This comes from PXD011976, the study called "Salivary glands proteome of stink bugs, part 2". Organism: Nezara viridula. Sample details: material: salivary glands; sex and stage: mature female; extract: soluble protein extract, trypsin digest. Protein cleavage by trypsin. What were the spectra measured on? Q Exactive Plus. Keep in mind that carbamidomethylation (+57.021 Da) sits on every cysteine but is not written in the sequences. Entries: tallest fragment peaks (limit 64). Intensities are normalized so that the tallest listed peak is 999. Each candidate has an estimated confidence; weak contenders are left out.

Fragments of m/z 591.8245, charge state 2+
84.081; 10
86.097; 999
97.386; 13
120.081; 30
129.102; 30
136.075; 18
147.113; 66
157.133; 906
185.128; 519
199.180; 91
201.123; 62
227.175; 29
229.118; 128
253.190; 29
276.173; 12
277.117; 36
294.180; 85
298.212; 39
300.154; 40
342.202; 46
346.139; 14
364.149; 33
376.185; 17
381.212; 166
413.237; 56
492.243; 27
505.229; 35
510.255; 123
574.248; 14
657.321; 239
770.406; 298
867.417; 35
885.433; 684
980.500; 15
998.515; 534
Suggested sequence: ALIDLFESFK
Certainty: 99%
Not ruled out: none
Modified residues: none | Molecular formula: C57H87N11O16 | Monoisotopic mass: 1181.6332 Da | Precursor error: +1.0 ppm | Cleavages seen: 8 of 9 | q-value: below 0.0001 | Source protein: Clathrin heavy chain (NEZAVI_LOCUS4860, A0A9P0EG13) | Protein positions: 706-715
Fragment ions: 84.081 [immonium K-NH3], 86.097 [immonium L/I], 120.081 [immonium F], 129.102 [y(1)-H2O], 147.113 [y(1)], 157.133 [a(2)], 185.128 [b(2)], 199.180 [int(LI-CO)], 201.123 [int(ID-CO)], 227.175 [int(LI)], 229.118 [int(ID)], 277.117 [int(FE)], 294.180 [y(2)], 298.212 [b(3)], 342.202 [int(LID)], 346.139 [int(FES-H2O)], 364.149 [int(FES)], 376.185 [int(DLF)], 381.212 [y(3)], 413.237 [b(4)], 492.243 [y(4)-H2O], 505.229 [int(DLFE)], 510.255 [y(4)], 657.321 [y(5)], 770.406 [y(6)], 867.417 [y(7)-H2O], 885.433 [y(7)], 980.500 [y(8)-H2O], 998.515 [y(8)]